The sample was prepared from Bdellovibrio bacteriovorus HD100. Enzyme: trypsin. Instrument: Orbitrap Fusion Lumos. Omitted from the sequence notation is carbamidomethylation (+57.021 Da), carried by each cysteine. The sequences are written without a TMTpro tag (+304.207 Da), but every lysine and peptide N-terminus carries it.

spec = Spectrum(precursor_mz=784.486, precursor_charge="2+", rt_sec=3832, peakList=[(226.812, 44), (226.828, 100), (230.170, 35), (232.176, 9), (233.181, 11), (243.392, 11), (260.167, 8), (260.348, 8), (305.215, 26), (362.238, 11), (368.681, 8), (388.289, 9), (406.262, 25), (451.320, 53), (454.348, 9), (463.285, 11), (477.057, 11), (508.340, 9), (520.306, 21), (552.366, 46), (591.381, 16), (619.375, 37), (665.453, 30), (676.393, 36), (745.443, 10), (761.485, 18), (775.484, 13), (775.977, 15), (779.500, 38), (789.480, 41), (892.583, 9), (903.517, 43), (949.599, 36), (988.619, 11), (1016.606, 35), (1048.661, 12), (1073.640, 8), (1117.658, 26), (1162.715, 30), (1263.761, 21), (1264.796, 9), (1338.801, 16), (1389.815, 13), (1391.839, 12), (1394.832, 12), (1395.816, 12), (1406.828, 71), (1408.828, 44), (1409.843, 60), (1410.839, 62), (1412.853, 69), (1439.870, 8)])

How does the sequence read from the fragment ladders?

The precursor appears at m/z 784.486 with charge 2+; its neutral mass is 1566.957 Da.

y series read C-terminus first; origin at water plus a proton (19.018):
y1 451.320: +432.302 = K(+304.21)
y2 552.366: +101.046 = T
y3 665.453: +113.087 = L/I
y4 779.500: +114.047 = N
y5 892.583: +113.083 = L/I
y6 949.599: +57.016 = G
y7 1048.661: +99.062 = V
y? 1162.715: +114.054 = perhaps N, or G + G
From the final y ion to the full peptide (MH+): 405.25 = T with the terminal +304.21

Series: b; read from: N-terminus; start: a proton (1.007):
b1 406.262: +405.255 = T with the terminal +304.21
b2 463.285: +57.023 = G
b3 520.306: +57.021 = G
b4 619.375: +99.069 = V
b5 676.393: +57.018 = G
b6 789.480: +113.087 = L/I
b7 903.517: +114.037 = N
b8 1016.606: +113.089 = L/I
b9 1117.658: +101.052 = T
The whole peptide (MH+ - H2O) lies 432.30 above the last b ion, matching K(+304.21)

TGGVGLNLTK, calculated mass 1566.959 Da, is the peptide that was matched. Note that the steps do not separate L from I.

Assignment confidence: 0.99
Fragment assignments:
ion	m/z
whole tag	305.215
b1	406.262
y1	451.320
b2	463.285
b3	520.306
y2	552.366
a4	591.381
b4	619.375
y3	665.453
b5	676.393
y4-H2O	761.485
precursor-H2O^2+	775.484
precursor-NH3^2+	775.977
y4	779.500
b6	789.480
y5	892.583
b7	903.517
y6	949.599
a8	988.619
b8	1016.606
y7	1048.661
b9	1117.658
y9	1162.715